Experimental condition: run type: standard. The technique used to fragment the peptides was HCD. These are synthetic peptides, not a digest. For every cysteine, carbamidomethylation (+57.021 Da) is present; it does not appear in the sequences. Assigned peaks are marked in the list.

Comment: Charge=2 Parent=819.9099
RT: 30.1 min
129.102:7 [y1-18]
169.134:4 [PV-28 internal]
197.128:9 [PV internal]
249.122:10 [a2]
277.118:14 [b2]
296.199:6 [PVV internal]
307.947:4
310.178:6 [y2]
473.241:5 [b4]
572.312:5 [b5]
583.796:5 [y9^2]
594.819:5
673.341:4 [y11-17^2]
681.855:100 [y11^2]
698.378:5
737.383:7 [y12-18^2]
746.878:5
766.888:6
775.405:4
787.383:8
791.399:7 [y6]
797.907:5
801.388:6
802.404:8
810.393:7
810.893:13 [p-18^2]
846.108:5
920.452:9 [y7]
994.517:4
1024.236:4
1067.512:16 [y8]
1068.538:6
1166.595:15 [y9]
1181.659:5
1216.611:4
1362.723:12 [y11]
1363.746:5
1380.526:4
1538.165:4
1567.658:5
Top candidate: FEPVVFEEKSHYK [99%]
Modified residues: none | Mass error: -2.3 ppm | Share of listed intensity explained: 70% | Backbone bonds with an ion: 6 of 12